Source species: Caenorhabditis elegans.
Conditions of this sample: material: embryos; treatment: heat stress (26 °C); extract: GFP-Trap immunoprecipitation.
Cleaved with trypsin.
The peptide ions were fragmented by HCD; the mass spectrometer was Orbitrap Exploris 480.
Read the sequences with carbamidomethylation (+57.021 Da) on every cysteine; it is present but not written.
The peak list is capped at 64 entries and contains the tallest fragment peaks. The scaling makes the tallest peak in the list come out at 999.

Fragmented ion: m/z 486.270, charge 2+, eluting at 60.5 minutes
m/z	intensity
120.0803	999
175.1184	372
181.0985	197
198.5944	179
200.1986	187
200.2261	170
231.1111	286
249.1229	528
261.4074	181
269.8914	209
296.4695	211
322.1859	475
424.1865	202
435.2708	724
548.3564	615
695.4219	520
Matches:
  EFFLIFR	0.99
Modified residues: none; Theoretical neutral mass: 970.5276 Da; Matched intensity: 73%; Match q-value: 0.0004; Species: Caenorhabditis elegans; Precursor neutral mass: 970.525 Da; Order taken from the database: E1-F2
Annotated peaks: {"175.1184": "y1", "322.1859": "y2", "435.2708": "y3", "548.3564": "y4", "695.4219": "y5", "424.1865": "b3", "249.1229": "a2", "120.0803": "imm F"}